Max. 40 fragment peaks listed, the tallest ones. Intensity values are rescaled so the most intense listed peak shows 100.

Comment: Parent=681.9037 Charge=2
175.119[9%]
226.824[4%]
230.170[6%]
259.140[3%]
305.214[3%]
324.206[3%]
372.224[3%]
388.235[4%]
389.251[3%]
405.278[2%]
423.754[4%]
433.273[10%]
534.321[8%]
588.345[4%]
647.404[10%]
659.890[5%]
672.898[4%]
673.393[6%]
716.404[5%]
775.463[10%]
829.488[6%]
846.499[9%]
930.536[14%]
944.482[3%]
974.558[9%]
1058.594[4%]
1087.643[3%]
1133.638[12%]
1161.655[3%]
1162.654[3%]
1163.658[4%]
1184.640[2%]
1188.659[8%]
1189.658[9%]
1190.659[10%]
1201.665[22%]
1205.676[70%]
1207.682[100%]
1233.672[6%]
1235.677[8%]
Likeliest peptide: [+304.2071]-QTLQAQLTR 99%
Mods: a TMTpro tag on the N-terminus
Molecular formula: C52[13C]7H104N16[15N]2O18
Calculated mass: 1361.7952 Da
Backbone bonds with an ion: 8 of 8
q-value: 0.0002
Precursor neutral mass: 1361.793 Da
Peak assignments:
- 175.119: y1 +R
- 389.251: y3 +LT
- 588.345: y5 +AQ
- 716.404: y6 +Q
- 829.488: y7 +L
- 930.536: y8 +T
- 433.273: b1 +[+304.2071]-Q
- 534.321: b2 +T
- 647.404: b3 +L
- 775.463: b4 +Q
- 846.499: b5 +A
- 974.558: b6 +Q
- 1087.643: b7 +L
- 259.140: y2-NH3
- 372.224: y3-NH3
- 405.278: a1
- 672.898: parent-H2O²⁺
- 673.393: parent-NH3²⁺
- 305.214: whole tag

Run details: Digestion: trypsin. Spectra from Orbitrap Fusion Lumos.